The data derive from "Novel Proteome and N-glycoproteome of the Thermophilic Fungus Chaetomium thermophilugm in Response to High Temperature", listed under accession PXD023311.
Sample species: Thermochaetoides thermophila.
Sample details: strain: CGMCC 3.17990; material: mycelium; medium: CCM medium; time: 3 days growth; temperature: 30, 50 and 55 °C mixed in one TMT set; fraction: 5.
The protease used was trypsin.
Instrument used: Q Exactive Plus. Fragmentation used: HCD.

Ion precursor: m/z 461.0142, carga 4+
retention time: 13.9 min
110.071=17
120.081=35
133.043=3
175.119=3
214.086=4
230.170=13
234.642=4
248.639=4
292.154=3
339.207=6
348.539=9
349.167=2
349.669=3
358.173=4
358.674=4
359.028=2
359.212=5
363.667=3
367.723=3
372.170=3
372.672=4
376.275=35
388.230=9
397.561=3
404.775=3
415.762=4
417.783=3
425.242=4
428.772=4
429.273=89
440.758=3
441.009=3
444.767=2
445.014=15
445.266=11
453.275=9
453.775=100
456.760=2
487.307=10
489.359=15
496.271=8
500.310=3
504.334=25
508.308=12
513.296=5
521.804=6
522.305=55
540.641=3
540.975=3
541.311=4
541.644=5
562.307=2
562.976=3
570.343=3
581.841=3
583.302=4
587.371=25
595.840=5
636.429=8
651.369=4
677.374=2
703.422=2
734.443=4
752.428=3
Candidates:
- (tmt)-GK(tmt)FDHFM(ox)QK(tmt) | 0.95
Chemical formula: C76[13C]12H136N17[15N]3O20S
Monoisotopic mass: 1840.0274 Da
Precursor error: +0.2 ppm
Explained intensity: 57%
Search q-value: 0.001
Source protein: glutamine--fructose-6-phosphate transaminase (isomerizing) (CTHT_0003740, G0RZP9)
Position in protein: 389-397
Precursor neutral mass: 1840.028 Da
Order not shown by the fragments: G1-D4
Labelled peaks:
110.071=17 [imm H]
120.081=35 [imm F]
133.043=3 [none]
175.119=3 [none]
214.086=4 [none]
230.170=13 [tag ion]
234.642=4 [none]
248.639=4 [none]
292.154=3 [none]
339.207=6 [none]
348.539=9 [b5 3+]
349.167=2 [none]
349.669=3 [none]
358.173=4 [none]
358.674=4 [none]
359.028=2 [none]
359.212=5 [none]
363.667=3 [none]
367.723=3 [none]
372.170=3 [none]
372.672=4 [none]
376.275=35 [y1]
388.230=9 [none]
397.561=3 [b6 3+]
404.775=3 [none]
415.762=4 [none]
417.783=3 [none]
425.242=4 [none]
428.772=4 [none]
429.273=89 [none]
440.758=3 [none]
441.009=3 [none]
444.767=2 [b4-H2O 2+]
445.014=15 [prec-CH4SO 4+]
445.266=11 [b4-NH3 2+]
453.275=9 [none]
453.775=100 [b4 2+]
456.760=2 [prec-NH3 4+]
487.307=10 [y2-NH3]
489.359=15 [none]
496.271=8 [none]
500.310=3 [none]
504.334=25 [y2]
508.308=12 [none]
513.296=5 [b5-H2O 2+]
521.804=6 [none]
522.305=55 [b5 2+]
540.641=3 [none]
540.975=3 [none]
541.311=4 [none]
541.644=5 [none]
562.307=2 [none]
562.976=3 [none]
570.343=3 [none]
581.841=3 [none]
583.302=4 [none]
587.371=25 [y3-CH4SO]
595.840=5 [b6 2+]
636.429=8 [none]
651.369=4 [y3]
677.374=2 [none]
703.422=2 [none]
734.443=4 [y4-CH4SO]
752.428=3 [none]